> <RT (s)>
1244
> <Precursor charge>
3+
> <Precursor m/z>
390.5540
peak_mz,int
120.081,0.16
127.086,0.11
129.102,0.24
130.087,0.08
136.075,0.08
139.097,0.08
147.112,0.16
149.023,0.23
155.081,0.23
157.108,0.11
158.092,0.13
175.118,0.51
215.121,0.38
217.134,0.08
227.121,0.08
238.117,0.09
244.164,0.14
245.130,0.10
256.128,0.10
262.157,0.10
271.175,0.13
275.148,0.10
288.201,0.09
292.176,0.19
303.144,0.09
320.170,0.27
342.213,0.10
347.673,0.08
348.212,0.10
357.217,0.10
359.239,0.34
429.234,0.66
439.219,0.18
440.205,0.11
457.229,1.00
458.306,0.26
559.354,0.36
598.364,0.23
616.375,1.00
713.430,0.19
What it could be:
- RYHPGTVALR [0.99]
PTMs: none; Elemental formula: C52H84N18O13; Matched intensity: 78%; Cleavages seen: 8 of 9; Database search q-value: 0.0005; Protein match: Histone H3 (H3f4, A0A8I4SYN6); Termini: one end was not made by the enzyme
Peaks accounted for:
175.12	y1
288.20	y2
359.24	y3
458.31	y4
559.35	y5
616.38	y6
713.43	y7
357.22	y7++
320.17	b2
457.23	b3
157.11	y1-H2O
158.09	y1-NH3
271.18	y2-NH3
342.21	y3-NH3
598.36	y6-H2O
348.21	y7-H2O++
303.14	b2-NH3
439.22	b3-H2O
440.21	b3-NH3
347.67	b6-H2O++
292.18	a2
429.23	a3
127.09	int. PG-CO
155.08	int. PG
238.12	int. PGT-H2O
256.13	int. PGT
136.08	imm. Y

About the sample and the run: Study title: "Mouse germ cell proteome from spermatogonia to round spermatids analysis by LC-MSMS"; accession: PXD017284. The sample analysed here came from Mus musculus. Sample conditions: material: male germ cells; fraction: fraction 5. The digest was prepared with trypsin. Instrument = Q Exactive HF; fragmentation = HCD.